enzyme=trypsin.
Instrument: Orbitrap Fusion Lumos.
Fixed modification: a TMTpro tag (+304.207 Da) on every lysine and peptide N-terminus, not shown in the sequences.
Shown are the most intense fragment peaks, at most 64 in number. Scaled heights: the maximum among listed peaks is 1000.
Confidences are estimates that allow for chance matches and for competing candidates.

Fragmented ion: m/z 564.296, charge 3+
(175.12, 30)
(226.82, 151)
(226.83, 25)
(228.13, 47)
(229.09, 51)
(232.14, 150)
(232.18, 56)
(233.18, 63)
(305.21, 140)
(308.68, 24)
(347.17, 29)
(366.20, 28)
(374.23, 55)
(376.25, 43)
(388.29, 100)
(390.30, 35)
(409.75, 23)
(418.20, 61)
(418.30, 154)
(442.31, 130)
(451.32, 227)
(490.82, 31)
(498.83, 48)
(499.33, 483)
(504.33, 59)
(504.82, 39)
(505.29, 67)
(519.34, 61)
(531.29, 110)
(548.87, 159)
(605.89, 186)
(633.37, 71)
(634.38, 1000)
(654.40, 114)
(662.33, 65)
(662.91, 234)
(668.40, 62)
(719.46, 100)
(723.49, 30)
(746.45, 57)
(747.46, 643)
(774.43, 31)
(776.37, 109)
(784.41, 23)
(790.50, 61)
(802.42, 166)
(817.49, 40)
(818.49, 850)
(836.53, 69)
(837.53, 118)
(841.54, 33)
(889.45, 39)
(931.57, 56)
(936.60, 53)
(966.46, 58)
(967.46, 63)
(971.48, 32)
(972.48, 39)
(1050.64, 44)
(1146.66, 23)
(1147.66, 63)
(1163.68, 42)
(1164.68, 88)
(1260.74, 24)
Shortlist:
1) AEEPALNMLADGR: highly likely
Formula: C65[13C]7H120N18[15N]2O24S; Theoretical neutral mass: 1689.8681 Da; Intensity explained: 14%; Order not fixed by the main ion series: E3-A5
Fragment annotation: 175.12 y1; 232.14 y2; 347.17 y3; 418.20 y4; 531.29 y5; 662.33 y6; 776.37 y7; 889.45 y8; 376.25 b1; 505.29 b2; 802.42 b5; 784.41 b5-H2O; 774.43 a5; 305.21 intact tag